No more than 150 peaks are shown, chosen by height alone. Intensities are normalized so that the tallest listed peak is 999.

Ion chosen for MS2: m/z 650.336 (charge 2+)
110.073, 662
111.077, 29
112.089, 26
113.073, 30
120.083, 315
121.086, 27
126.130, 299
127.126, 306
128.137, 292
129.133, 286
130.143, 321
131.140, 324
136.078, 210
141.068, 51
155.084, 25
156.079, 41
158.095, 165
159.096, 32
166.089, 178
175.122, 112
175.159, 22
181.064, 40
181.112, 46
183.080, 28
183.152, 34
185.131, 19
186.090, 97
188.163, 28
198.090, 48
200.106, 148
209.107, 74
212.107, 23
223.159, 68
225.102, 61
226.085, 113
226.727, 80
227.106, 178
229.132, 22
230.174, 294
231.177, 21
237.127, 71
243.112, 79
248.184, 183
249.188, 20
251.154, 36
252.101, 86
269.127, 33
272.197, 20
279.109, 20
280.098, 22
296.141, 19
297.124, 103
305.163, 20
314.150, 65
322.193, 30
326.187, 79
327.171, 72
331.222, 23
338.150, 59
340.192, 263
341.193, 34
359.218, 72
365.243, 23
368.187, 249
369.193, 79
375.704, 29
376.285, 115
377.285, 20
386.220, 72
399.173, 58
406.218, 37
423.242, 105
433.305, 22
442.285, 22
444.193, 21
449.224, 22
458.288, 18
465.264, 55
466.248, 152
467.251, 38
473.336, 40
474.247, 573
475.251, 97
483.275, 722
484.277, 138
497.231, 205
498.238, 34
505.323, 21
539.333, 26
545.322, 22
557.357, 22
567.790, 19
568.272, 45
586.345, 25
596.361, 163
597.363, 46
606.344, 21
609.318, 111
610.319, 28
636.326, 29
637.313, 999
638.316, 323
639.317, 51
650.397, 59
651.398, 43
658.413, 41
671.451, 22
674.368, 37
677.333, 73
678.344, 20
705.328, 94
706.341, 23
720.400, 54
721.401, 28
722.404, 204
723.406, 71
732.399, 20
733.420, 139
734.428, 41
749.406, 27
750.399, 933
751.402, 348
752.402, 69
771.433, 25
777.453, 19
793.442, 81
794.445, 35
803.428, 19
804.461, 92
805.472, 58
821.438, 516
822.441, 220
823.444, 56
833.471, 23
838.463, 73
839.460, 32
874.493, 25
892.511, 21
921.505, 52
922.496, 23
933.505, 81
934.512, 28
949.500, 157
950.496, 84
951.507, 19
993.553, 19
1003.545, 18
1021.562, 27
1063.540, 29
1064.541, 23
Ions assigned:
| m/z | ion |
|---|---|
| 166.09 | y(1) +F |
| 237.13 | y(2) +A |
| 359.22 | b(1) +(+229.16)-E |
| 474.25 | b(2) +D |
| 637.31 | b(3) +Y |
| 750.40 | b(4) +L |
| 821.44 | b(5) +A |
| 949.50 | b(6) +Q |
| 1063.54 | b(7) +N |
| 803.43 | b(5)-H2O |
| 331.22 | a(1) |
| 609.32 | a(3) |
| 722.40 | a(4) |
| 793.44 | a(5) |
| 921.51 | a(6) |
| 314.15 | int(AQN) |
| 120.08 | Imm-F |
| 136.08 | Imm-Y |
| 230.17 | whole tag |
| 126.13 | reporter ion |
| 127.13 | reporter ion |
| 128.14 | reporter ion |
| 129.13 | reporter ion |
| 130.14 | reporter ion |
| 131.14 | reporter ion |
| 121.09 | Imm-F 13C |
| 231.18 | whole tag 13C |
| 475.25 | b(2) 13C |
| 610.32 | a(3) 13C |
| 638.32 | b(3) 13C |
| 639.32 | b(3) 13C2 |
| 723.41 | a(4) 13C |
| 751.40 | b(4) 13C |
| 752.40 | b(4) 13C2 |
| 794.45 | a(5) 13C |
| 822.44 | b(5) 13C |
| 823.44 | b(5) 13C2 |
| 922.50 | a(6) 13C |
| 950.50 | b(6) 13C |
| 951.51 | b(6) 13C2 |
| 1064.54 | b(7) 13C |
Proposed peptide: (+229.16)-EDYLAQNAF, 0.99
Modifications: a TMT 6/10/11-plex tag on the N-terminus; Elemental formula: C56[13C]4H87N12[15N]O19; Explained intensity: 52%; Precursor neutral mass: 1298.657 Da; Peptide ends: one end was not made by the enzyme; Order taken from the database: none

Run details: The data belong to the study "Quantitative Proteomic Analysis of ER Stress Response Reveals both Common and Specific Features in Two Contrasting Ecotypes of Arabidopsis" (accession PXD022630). In terms of species, the sample is from Arabidopsis thaliana. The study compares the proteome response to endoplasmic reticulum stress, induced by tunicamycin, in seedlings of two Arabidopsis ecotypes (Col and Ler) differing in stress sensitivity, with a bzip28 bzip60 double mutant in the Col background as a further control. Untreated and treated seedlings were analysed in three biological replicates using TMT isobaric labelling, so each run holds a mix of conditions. Experimental condition: material: whole seedlings. Cleavage enzyme: trypsin. Mass spectrometer Q Exactive, fragmentation HCD.